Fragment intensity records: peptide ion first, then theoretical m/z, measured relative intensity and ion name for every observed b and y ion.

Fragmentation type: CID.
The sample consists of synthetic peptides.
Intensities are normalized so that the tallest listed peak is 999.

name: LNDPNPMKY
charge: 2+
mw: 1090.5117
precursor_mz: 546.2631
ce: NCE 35
masses: [749.365, 864.392, 782.350, 538.269, 343.161, 910.445, 310.176, 228.134, 182.081, 455.726, 554.257, 978.435, 326.660, 441.217, 652.312, 432.700, 651.310, 489.721, 440.214, 375.186]
heights: [999, 749, 699, 569, 509, 509, 300, 260, 190, 160, 150, 100, 80, 60, 60, 50, 50, 40, 30, 20]
label: ["y6", "y7", "b7", "y4", "b3", "b8", "y2", "b2", "y1", "b8(2+)", "b5", "y8", "y5(2+)", "y3", "y5", "y7(2+)", "b6", "y8(2+)", "b4", "y6(2+)"]

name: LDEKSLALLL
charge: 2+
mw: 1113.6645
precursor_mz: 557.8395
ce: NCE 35
masses: [492.292, 870.493, 443.784, 983.577, 245.186, 501.298, 435.750, 757.518, 542.391, 686.372, 358.161, 429.307, 486.256, 886.561, 229.118, 1001.588, 343.690, 573.288]
heights: [999, 460, 240, 200, 190, 170, 130, 110, 100, 90, 80, 80, 50, 50, 40, 30, 10, 10]
label: ["b9(2+)", "b8", "y8(2+)", "b9", "y2", "y9(2+)", "b8(2+)", "y7", "y5", "b6", "b3", "y4", "b4", "y8", "b2", "y9", "b6(2+)", "b5"]

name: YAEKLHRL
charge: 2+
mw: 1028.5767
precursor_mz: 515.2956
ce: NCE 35
masses: [538.346, 425.262, 449.748, 666.441, 433.764, 235.108, 398.245, 795.484, 492.245, 605.329, 288.203, 364.150, 742.388, 333.724, 866.521, 371.698]
heights: [999, 899, 599, 480, 460, 320, 310, 290, 240, 240, 210, 180, 140, 130, 30, 10]
label: ["y4", "y3", "b7(2+)", "y5", "y7(2+)", "b2", "y6(2+)", "y6", "b4", "b5", "y2", "b3", "b6", "y5(2+)", "y7", "b6(2+)"]

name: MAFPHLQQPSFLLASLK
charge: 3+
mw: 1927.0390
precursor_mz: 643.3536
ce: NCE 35
masses: [863.488, 899.007, 488.297, 789.954, 791.503, 975.587, 569.279, 477.237, 953.466, 531.350, 699.355, 825.408, 616.356, 350.153, 878.535, 418.266, 439.771, 552.327, 584.265, 891.474, 203.085, 525.763, 755.897, 347.229, 741.427, 413.207, 697.349, 396.255, 834.932, 1103.646, 447.206, 672.898]
heights: [999, 749, 500, 470, 440, 380, 320, 220, 180, 170, 130, 120, 90, 80, 80, 60, 60, 60, 60, 60, 50, 50, 50, 40, 40, 30, 30, 20, 20, 20, 10, 10]
label: ["y15(2+)", "y16(2+)", "y9(2+)", "y14(2+)", "y7", "y9", "b10(2+)", "b8(2+)", "b8", "y5", "b12(2+)", "b7", "y11(2+)", "b3", "y8", "y4", "y8(2+)", "y10(2+)", "b5", "b16(2+)", "b2", "b9(2+)", "b13(2+)", "y3", "y13(2+)", "b7(2+)", "b6", "y7(2+)", "b15(2+)", "y10", "b4", "y12(2+)"]

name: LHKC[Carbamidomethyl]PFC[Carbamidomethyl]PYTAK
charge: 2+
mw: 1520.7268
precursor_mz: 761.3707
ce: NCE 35
masses: [983.466, 1143.496, 636.329, 1271.591, 704.829, 251.150, 539.276, 579.314, 379.245, 688.318, 943.428, 739.344, 572.252, 652.799, 319.198, 783.397, 886.413, 1203.544, 1304.591, 1375.629, 482.261, 602.276]
heights: [999, 889, 719, 549, 400, 370, 300, 210, 160, 160, 130, 120, 70, 50, 30, 30, 30, 30, 30, 30, 10, 10]
label: ["y8", "y9", "b5", "y10", "y11(2+)", "b2", "b4", "y5", "b3", "b11(2+)", "b7", "y6", "y9(2+)", "b10(2+)", "y3", "b6", "y7", "b9", "b10", "b11", "y4", "b9(2+)"]

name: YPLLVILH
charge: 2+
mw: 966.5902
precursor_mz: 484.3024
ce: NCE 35
masses: [402.771, 707.481, 594.397, 261.123, 156.077, 269.161, 374.207, 382.245, 804.534, 812.528, 586.360, 699.444, 354.244]
heights: [999, 450, 330, 160, 140, 140, 140, 120, 110, 90, 60, 60, 30]
label: ["y7(2+)", "y6", "y5", "b2", "y1", "y2", "b3", "y3", "y7", "b7", "b5", "b6", "y6(2+)"]

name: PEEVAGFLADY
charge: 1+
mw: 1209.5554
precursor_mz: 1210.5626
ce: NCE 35
masses: [1029.489, 843.425, 914.462, 730.341, 455.214, 756.356, 526.251, 356.145, 583.272, 685.319, 855.425, 984.467, 628.298, 481.229]
heights: [999, 480, 480, 290, 130, 110, 90, 60, 60, 60, 60, 40, 30, 20]
label: ["b10", "b8", "b9", "b7", "b4", "y7", "b5", "b3", "b6", "y6", "y8", "y9", "y5", "y4"]

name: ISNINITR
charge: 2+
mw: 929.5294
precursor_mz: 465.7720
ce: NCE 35
masses: [503.294, 730.421, 817.453, 276.167, 428.250, 616.378, 201.123, 315.166, 389.251, 365.714, 655.377, 175.119, 409.230, 542.293, 756.425]
heights: [999, 949, 390, 310, 300, 300, 270, 190, 170, 150, 90, 80, 80, 70, 30]
label: ["y4", "y6", "y7", "y2", "b4", "y5", "b2", "b3", "y3", "y6(2+)", "b6", "y1", "y7(2+)", "b5", "b7"]

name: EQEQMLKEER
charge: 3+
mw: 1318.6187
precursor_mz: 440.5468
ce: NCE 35
masses: [403.215, 531.766, 467.245, 281.153, 337.695, 433.204, 258.108, 304.162]
heights: [999, 693, 596, 322, 193, 113, 64, 48]
label: ["y6(2+)", "y8(2+)", "y7(2+)", "y4(2+)", "y5(2+)", "y3", "b2", "y2"]

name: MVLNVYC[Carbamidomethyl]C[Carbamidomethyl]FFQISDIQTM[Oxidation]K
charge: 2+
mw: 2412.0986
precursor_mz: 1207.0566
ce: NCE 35
masses: [838.398, 951.482, 1079.540, 1575.716, 523.254, 1226.609, 751.365, 1693.738, 1856.802, 1334.573, 636.339, 1462.632, 1533.708, 557.312, 395.196, 1373.677, 540.274, 1890.859, 687.342, 1187.505, 880.406, 1040.436, 1662.748, 720.375, 1777.775, 458.243, 928.904, 978.439, 1141.536, 1955.870, 767.357, 847.373]
heights: [999, 599, 559, 340, 300, 300, 260, 230, 230, 220, 210, 210, 210, 180, 160, 160, 130, 130, 110, 100, 90, 80, 80, 70, 60, 50, 50, 40, 20, 20, 10, 10]
label: ["y7", "y8", "y9", "b12", "y4", "y10", "y6", "y13", "y14", "b10", "y5", "b11", "y12", "b5", "y3", "y11", "y9(2+)", "b15", "y11(2+)", "b9", "b7", "b8", "b13", "b6", "b14", "b4", "y14(2+)", "y15(2+)", "y18(2+)", "y15", "y12(2+)", "y13(2+)"]

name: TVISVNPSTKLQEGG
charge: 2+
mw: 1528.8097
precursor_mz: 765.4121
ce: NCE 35
masses: [699.385, 1268.721, 727.896, 916.473, 1030.516, 1140.662, 634.864, 665.354, 614.351, 1216.617, 500.308, 899.483, 262.103, 1027.578, 390.162, 570.835, 631.341, 608.812, 819.421, 1129.585, 314.207, 514.293, 711.404, 401.239, 503.246, 732.389, 798.436, 1329.701]
heights: [999, 609, 529, 500, 420, 360, 350, 210, 170, 90, 80, 80, 70, 70, 60, 60, 60, 50, 40, 40, 30, 30, 30, 20, 20, 20, 20, 20]
label: ["b13(2+)", "b12", "b14(2+)", "y9", "y10", "b11", "b12(2+)", "y13(2+)", "b6", "y12", "b5", "b9", "y3", "b10", "y4", "b11(2+)", "y6", "y12(2+)", "y8", "y11", "b3", "b10(2+)", "b7", "b4", "y5", "y7", "b8", "y13"]